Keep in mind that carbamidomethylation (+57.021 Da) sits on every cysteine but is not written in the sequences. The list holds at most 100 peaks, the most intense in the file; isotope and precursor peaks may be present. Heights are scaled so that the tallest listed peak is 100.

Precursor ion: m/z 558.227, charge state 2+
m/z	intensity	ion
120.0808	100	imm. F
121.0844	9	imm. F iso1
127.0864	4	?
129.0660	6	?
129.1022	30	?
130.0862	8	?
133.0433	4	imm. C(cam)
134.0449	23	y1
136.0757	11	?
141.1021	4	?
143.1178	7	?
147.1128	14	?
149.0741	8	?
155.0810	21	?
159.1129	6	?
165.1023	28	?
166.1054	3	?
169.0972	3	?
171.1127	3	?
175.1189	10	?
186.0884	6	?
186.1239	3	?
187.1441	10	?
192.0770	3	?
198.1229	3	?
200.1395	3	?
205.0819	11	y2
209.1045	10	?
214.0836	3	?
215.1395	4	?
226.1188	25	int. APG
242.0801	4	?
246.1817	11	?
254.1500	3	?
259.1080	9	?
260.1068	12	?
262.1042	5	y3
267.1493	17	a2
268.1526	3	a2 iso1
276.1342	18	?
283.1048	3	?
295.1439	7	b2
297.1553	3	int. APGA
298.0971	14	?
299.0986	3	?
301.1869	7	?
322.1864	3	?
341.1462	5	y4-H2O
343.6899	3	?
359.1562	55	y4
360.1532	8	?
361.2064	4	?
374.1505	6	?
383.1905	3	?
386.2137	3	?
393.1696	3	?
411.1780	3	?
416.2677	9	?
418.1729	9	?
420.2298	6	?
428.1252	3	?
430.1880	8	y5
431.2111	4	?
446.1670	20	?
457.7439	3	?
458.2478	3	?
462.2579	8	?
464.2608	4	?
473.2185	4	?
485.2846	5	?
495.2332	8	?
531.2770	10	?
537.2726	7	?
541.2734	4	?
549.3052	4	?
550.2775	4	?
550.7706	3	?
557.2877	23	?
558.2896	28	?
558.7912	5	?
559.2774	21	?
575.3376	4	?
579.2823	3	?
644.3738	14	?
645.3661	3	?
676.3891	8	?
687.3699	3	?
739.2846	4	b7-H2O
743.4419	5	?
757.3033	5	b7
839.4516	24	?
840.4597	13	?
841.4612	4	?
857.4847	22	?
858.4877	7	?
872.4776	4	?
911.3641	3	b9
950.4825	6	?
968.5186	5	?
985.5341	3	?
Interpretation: FFSSGCAPGAD
Assignment confidence: near certain
Other possibilities: nothing close
PTMs: only the fixed ones
Chemical formula: C48H66N12O17S
Explained intensity: 30%
Backbone bonds with an ion: 6 of 10
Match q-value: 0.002
Neutral mass: 1114.439 Da
Termini: one end was not made by the enzyme
Order not fixed by the main ion series: S3-C6

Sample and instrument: Source organism: Dicentrarchus labrax. The digest was prepared with trypsin. Spectra from Orbitrap Exploris 480.